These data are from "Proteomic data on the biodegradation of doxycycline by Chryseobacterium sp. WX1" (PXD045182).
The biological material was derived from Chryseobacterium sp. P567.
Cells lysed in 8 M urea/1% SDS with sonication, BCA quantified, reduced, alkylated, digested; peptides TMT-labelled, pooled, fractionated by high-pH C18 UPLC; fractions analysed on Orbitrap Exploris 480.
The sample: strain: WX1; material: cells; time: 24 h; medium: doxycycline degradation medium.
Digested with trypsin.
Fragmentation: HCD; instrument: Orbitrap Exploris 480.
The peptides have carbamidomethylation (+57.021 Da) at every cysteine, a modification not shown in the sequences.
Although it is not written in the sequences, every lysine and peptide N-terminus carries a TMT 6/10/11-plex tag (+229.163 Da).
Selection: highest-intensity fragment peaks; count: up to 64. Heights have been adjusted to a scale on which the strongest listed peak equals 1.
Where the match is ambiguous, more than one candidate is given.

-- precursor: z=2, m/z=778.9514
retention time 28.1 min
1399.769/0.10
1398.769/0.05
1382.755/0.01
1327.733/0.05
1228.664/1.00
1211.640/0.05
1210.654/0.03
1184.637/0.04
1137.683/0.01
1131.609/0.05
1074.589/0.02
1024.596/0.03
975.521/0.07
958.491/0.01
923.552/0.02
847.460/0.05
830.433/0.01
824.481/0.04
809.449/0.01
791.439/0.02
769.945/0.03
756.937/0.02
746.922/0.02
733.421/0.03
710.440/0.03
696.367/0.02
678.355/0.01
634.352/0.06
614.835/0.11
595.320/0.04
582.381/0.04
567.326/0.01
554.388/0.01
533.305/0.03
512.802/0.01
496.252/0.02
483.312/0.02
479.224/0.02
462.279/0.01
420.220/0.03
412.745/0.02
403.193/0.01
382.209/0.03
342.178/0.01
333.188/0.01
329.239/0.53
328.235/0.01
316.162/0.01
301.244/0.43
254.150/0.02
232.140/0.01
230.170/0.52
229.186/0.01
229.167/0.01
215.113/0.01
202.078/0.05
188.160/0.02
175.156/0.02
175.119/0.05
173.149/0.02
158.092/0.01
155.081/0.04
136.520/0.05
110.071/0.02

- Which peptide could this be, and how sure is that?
  1. VPGVQNVTISTGR 99%

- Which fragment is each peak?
  internal PG (155.08); y1-NH3 (158.09); y1 (175.12); y2-NH3 (215.11); intact tag (230.17); y2 (232.14); internal PGV (254.15); a1 (301.24); y3-NH3 (316.16); b1 (329.24); y3 (333.19); internal VQN (342.18); internal PGVQ (382.21); y4-NH3 (403.19); y4 (420.22); b3 (483.31); internal PGVQN (496.25); y5 (533.31); a4 (554.39); b4 (582.38); internal PGVQNV (595.32); y12²⁺ (614.84); y6 (634.35); b5 (710.44); y7 (733.42); p-H2O²⁺ (769.95); b6 (824.48); y8-NH3 (830.43); y8 (847.46); b7 (923.55); y9-NH3 (958.49); y9 (975.52); b8 (1024.60); y10 (1074.59); y11 (1131.61); b9 (1137.68); y12-H2O (1210.65); y12-NH3 (1211.64); y12 (1228.66)

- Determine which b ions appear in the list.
  b1, b3, b4, b5, b6, b7, b8 and b9.

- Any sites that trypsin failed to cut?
  The peptide contains none.

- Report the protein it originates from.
  Efflux RND transporter permease subunit (EG352_02410, A0AAD1DTW7, Chryseobacterium indologenes), residues 603 to 615; number of other genes with the same peptide: 5.